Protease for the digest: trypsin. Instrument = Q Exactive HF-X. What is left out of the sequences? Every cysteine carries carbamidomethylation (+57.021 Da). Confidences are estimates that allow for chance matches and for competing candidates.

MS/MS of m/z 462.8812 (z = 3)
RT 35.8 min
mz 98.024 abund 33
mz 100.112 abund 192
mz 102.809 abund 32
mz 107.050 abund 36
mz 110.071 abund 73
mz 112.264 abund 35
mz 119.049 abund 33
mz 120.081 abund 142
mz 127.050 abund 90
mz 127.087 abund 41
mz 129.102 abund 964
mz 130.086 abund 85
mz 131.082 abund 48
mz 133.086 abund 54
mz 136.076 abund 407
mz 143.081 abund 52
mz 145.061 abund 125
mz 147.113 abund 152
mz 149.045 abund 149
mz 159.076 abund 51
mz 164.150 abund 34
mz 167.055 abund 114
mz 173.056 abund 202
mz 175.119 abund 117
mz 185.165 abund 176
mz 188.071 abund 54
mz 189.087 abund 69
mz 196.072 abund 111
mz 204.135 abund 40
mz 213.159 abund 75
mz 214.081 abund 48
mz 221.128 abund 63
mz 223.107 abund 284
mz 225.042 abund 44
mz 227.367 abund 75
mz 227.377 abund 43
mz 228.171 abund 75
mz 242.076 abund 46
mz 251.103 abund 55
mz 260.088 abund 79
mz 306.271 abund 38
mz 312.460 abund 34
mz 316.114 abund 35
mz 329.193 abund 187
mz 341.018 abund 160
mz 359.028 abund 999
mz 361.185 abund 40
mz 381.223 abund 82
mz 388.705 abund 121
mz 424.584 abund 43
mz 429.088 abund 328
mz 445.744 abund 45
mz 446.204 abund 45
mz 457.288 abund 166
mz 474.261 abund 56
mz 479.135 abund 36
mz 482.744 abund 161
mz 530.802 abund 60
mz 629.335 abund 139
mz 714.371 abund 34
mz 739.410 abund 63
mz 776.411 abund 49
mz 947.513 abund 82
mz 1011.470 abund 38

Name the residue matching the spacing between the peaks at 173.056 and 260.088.
The gap is 87.032, which matches serine (S), residue mass 87.032.

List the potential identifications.
DGSYSTFGDKPGR
Conf.: 0.99

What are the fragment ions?
imm(F) = 120.081, imm(Y) = 136.076, a2 = 145.061, b2 = 173.056, y1 = 175.119, b3-H2O = 242.076, b3 = 260.088, y3 = 329.193, y7++ = 388.705, y4 = 457.288, y9++ = 482.744, y6 = 629.335, y7 = 776.411

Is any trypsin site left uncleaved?
None present.

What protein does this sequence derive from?
Alpha-2-macroglobulin (A2m, P06238), residues 1020 to 1032 (other genes whose proteins hold it: 1).

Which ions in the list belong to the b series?
b2 and b3.

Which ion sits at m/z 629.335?
m/z 629.335 represents y6, namely the last 6 residues (GDKPGR), charge 1+.